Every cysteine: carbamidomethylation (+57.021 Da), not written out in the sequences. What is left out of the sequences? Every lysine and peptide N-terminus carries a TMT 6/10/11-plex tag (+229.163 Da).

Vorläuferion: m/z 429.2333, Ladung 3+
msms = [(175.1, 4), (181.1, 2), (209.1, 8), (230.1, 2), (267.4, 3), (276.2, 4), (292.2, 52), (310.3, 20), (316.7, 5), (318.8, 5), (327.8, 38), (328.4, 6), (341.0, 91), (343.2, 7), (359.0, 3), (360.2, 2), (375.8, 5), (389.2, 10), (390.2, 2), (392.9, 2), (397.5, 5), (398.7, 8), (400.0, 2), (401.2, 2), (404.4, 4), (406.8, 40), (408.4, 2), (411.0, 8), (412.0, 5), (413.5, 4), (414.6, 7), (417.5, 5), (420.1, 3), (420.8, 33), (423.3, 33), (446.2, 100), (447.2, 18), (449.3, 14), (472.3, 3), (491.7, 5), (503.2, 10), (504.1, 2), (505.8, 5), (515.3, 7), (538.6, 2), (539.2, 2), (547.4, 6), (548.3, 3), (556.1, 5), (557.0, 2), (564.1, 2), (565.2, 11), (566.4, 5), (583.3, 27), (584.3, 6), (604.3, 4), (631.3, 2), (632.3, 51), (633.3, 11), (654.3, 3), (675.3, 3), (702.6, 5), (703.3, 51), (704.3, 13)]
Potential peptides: {"LCEAHGITR": "99%"}
Calculated monoisotopic mass: 1284.6811 Da | Precursor mass error: -2.4 ppm | Bond coverage: 8 of 8 | Observed mass: 1284.678 Da
Labelled peaks:
175.1 → y1
276.2 → y2
389.2 → y3
446.2 → y4
583.3 → y5
292.2 → y5^2+
654.3 → y6
327.8 → y6^2+
472.3 → y8^2+
343.2 → b1
503.2 → b2
632.3 → b3
703.3 → b4
420.8 → b5^2+
449.3 → b6^2+
604.3 → a3
423.3 → p-18^3+
390.2 → y3 iso1
447.2 → y4 iso1
504.1 → b2 iso1
584.3 → y5 iso1
633.3 → b3 iso1
704.3 → b4 iso1

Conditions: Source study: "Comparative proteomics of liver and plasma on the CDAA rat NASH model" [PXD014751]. Organism(s): Rattus norvegicus. The sample: strain: Han Wistar (RjHan:WI); time: 12 weeks on diet; diet: CDAA and CSAA animals mixed in one TMT plex. Digestion was done with trypsin. Note that the data were acquired on Orbitrap Fusion Lumos with CID fragmentation. The fragment scans are low resolution (about ±0.5 m/z).